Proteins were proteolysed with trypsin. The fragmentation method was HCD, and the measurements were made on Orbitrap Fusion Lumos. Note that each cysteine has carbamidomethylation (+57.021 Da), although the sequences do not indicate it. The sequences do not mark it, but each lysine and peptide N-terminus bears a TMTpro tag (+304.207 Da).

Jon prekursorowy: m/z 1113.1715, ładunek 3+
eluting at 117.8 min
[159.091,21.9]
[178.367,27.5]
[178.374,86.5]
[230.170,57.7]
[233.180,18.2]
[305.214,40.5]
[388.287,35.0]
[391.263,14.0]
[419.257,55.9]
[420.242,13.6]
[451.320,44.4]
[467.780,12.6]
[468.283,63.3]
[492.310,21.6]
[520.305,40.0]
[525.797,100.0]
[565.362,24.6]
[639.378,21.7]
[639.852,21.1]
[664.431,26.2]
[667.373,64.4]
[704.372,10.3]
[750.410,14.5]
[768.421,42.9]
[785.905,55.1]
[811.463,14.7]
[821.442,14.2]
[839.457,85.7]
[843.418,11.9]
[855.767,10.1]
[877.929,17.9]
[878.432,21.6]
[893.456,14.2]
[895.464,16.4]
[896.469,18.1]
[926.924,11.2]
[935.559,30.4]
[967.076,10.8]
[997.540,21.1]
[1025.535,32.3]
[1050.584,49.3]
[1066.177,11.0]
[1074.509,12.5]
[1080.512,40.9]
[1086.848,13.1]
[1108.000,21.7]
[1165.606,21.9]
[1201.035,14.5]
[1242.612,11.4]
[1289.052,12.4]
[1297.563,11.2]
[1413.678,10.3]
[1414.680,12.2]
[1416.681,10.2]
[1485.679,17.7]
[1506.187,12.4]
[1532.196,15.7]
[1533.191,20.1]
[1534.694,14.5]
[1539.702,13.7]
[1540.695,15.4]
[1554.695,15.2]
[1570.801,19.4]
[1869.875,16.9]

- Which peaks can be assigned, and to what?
  451.320 = y1+, 565.362 = y2+, 664.431 = y3+, 935.559 = y5+, 468.283 = y5++, 1050.584 = y6+, 525.797 = y6++, 1165.606 = y7+, 639.852 = y8++, 704.372 = y9++, 1570.801 = y10+, 785.905 = y10++, 843.418 = y11++, 926.924 = y12++, 419.257 = b1+, 520.305 = b2+, 667.373 = b3+, 768.421 = b4+, 839.457 = b5+, 1025.535 = b6+, 1485.679 = b10+, 877.929 = y12-H3PO4++, 1869.875 = y13-H3PO4+, 1108.000 = y16-H3PO4++, 1201.035 = y17-H3PO4++, 750.410 = b4-H2O+, 821.442 = b5-H2O+, 1554.695 = b11-H3PO4+, 391.263 = a1+, 492.310 = a2+, 639.378 = a3+, 811.463 = a5+, 997.540 = a6+, 1080.512 = precursor-H3PO4+++, 159.091 = W immonium, 305.214 = whole tag, 878.432 = y12-H3PO4++ isotope

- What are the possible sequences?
  NTFTAWSEEDS(+79.97)DYEIDDRDVNK - very high, 99%

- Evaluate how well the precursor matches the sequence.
  With a calculated m/z of 1113.1725, the error comes to -0.9 ppm.